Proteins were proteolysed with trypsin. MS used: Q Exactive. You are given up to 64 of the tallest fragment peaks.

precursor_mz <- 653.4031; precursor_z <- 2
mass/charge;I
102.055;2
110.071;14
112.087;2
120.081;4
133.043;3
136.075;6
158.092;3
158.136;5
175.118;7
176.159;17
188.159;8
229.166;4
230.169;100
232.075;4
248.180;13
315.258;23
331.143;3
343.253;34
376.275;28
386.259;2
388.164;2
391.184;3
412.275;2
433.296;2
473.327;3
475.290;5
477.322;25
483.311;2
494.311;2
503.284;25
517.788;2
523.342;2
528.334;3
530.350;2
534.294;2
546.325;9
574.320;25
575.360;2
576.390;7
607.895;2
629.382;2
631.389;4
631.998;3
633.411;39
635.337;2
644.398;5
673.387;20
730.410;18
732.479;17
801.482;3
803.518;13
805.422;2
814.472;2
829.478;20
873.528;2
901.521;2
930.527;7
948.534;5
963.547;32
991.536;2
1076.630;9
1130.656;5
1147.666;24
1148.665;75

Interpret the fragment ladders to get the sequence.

Precursor at m/z 653.4031 and 2+, hence neutral mass 1304.792 Da.

The y series goes from the C-terminus, and its starting value is water plus a proton (19.018):
y1 376.275: +357.257 = K(+229.16)
y2 477.322: +101.047 = T
y3 576.390: +99.068 = V
y4 633.411: +57.021 = G
y5 732.479: +99.068 = V
y6 803.518: +71.039 = A
y7 963.547: +160.029 = C(+57.02)
Mass difference, last y ion to MH+: 342.25 = L/I with the terminal +229.16

Here is the b series, read from the N-terminus and starting from a proton (1.007):
b1 343.253: +342.246 = L/I with the terminal +229.16
b2 503.284: +160.031 = C(+57.02)
b3 574.320: +71.036 = A
b4 673.387: +99.067 = V
b5 730.410: +57.023 = G
b6 829.478: +99.068 = V
b7 930.527: +101.049 = T
Gap between the last b ion and the whole peptide (MH+, less water): 357.26 = K(+229.16)

The peptide (+229.16)-IC(+57.02)AVGVTK(+229.16) is the match, with a theoretical mass of 1304.789 Da. The mass differences alone cannot distinguish L from I.

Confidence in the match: 99%
Fragment ions: 230.169 tag ion | 633.411 y4 | 343.253 b1 | 963.547 y7 | 376.275 y1 | 503.284 b2 | 574.320 b3 | 477.322 y2 | 315.258 a1 | 673.387 b4 | 829.478 b6 | 730.410 b5 | 732.479 y5 | 803.518 y6 | 546.325 a3 | 576.390 y3 | 930.527 b7 | 644.398 precursor-18^2 | 475.290 a2 | 232.075 internal-C(+57.02)A | 801.482 a6 | 331.143 internal-C(+57.02)AV | 133.043 Imm-C(cam) | 388.164 internal-C(+57.02)AVG